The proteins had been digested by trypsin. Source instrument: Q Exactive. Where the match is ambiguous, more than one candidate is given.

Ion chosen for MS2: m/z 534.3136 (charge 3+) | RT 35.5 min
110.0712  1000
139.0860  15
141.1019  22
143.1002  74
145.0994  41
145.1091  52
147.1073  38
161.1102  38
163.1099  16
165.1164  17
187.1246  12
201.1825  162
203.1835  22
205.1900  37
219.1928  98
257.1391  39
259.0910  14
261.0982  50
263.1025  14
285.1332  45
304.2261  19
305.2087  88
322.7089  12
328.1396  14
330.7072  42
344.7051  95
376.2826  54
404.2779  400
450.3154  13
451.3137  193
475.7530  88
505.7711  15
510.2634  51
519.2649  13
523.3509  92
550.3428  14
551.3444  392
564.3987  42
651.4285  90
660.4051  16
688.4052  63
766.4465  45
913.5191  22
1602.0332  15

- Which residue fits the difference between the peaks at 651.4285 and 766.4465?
  A gap of 115.0180 fits aspartate (D), residue mass 115.0269.

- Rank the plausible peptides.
  (itraq8)-VFHFDSIK(itraq8), probability 99%

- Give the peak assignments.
  110.0712 (H immonium), 404.2779 (b1), 551.3444 (b2), 451.3137 (y1), 344.7051 (b3^2), 523.3509 (a2), 651.4285 (y3), 475.7530 (b5^2), 305.2087 (cleaved tag), 688.4052 (b3), 376.2826 (a1), 510.2634 (b6-18^2), 766.4465 (y4), 285.1332 (internal FH), 564.3987 (y2), 257.1391 (internal FH-28), 913.5191 (y5), 660.4051 (a3), 263.1025 (internal FD), 519.2649 (b6^2)

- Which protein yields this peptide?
  Antithrombin-III (serpinC1, A0A4D6D1B9), residues 121 to 128.